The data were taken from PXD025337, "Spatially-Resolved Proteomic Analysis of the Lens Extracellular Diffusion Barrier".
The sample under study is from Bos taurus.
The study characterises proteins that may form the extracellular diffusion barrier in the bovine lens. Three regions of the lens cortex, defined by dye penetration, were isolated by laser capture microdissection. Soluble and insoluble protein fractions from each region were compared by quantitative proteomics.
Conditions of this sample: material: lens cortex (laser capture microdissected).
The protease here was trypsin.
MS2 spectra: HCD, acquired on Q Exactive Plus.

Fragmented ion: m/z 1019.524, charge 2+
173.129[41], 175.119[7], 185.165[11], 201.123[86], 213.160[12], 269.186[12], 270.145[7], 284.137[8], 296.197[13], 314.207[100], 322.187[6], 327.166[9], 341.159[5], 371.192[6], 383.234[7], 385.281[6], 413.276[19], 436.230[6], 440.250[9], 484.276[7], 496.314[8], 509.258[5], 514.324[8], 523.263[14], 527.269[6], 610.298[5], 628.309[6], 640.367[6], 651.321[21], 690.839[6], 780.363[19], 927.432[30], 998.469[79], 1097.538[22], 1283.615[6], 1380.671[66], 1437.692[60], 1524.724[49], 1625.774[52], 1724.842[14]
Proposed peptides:
- SIIVTSGPWVAFEQSNFR: 99%
PTMs: none; Theoretical neutral mass: 2037.0320 Da; Intensity explained: 90%; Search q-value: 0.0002; Protein: Beta-crystallin B1 (CRYBB1, P07318); Location: 94-111; Taxon: Bos taurus; Residues whose order the peaks leave open: S1-I2
Fragment ions: 173.129 [a2], 175.119 [y1], 185.165 [internal IV-CO], 201.123 [b2], 213.160 [internal IV], 296.197 [b3-H2O], 314.207 [b3], 322.187 [y2], 341.159 [internal GPW], 385.281 [a4], 413.276 [b4], 436.230 [y3], 496.314 [b5-H2O], 514.324 [b5], 523.263 [y4], 640.367 [b7-H2O], 651.321 [y5], 690.839 [y11^2+], 780.363 [y6], 927.432 [y7], 998.469 [y8], 1097.538 [y9], 1283.615 [y10], 1380.671 [y11], 1437.692 [y12], 1524.724 [y13], 1625.774 [y14], 1724.842 [y15]